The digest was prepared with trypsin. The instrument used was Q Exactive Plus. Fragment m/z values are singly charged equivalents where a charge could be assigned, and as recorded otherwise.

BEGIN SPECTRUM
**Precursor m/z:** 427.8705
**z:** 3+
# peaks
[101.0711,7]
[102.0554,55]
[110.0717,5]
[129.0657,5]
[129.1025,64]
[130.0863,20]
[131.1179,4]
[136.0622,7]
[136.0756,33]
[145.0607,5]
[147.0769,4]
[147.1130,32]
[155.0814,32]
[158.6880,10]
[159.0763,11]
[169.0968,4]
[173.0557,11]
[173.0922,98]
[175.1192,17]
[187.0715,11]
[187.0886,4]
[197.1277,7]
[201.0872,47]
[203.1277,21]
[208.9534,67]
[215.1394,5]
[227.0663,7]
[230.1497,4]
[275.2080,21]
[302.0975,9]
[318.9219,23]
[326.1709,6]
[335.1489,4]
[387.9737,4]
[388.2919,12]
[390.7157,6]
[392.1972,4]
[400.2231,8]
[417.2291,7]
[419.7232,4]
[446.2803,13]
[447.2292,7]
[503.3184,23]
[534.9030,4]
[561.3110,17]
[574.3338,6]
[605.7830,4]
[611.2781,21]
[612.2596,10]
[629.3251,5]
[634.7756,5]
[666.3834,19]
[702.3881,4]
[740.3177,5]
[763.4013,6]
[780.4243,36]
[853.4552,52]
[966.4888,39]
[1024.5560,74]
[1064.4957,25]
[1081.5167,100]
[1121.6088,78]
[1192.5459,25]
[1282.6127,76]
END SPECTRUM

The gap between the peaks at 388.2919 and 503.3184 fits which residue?
The spacing comes out at 115.0265. That corresponds to aspartate (D), residue mass 115.0269.

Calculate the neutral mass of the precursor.
In daltons, 1280.590, from (m/z − 1.00728) × 3.

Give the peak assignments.
147.1130 y1 +K
275.2080 y2 +K
388.2919 y3 +I
503.3184 y4 +D
666.3834 y5 +Y
780.4243 y6 +N
390.7157 y6^2
966.4888 y8 +GE
1081.5167 y9 +D
605.7830 y10^2 +E
201.0872 b2 +AE
129.1025 y1-18
130.0863 y1-17
763.4013 y6-17
1064.4957 y9-17
1192.5459 y10-18
173.0922 a2
145.0607 DG-28 internal
159.0763 GE-28 internal
173.0557 DG internal
187.0715 GE internal
302.0975 EDG internal
102.0554 E immonium
136.0756 Y immonium

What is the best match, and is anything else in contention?
  AEDGENYDIKK (0.99)